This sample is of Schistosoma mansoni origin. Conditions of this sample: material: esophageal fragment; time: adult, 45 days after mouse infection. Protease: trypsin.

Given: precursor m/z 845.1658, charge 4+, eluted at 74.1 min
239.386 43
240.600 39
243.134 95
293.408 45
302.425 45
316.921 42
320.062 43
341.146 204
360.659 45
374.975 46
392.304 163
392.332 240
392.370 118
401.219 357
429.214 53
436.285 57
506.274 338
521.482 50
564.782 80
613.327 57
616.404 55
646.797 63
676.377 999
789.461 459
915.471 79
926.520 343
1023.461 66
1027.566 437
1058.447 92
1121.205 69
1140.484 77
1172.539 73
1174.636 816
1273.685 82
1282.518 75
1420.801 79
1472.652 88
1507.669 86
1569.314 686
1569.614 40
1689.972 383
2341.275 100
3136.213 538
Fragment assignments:
  243.134 b2
  341.146 int. EPN
  429.214 b4-H2O
  506.274 y4
  676.377 y6
  789.461 y7
  926.520 y8
  1027.566 y9
  1174.636 y10
First choice: ELGFITLNEHNYGEPNEFVFTHIGLPYAR (0.90)
Modifications: none | Precursor error: -5.2 ppm | Matched intensity: 47% | Bond coverage: 7 of 28 | From protein: Neuroendocrine convertase 2 (A0A3Q0KI37) | Protein positions: 50-78 | Taxon: Schistosoma mansoni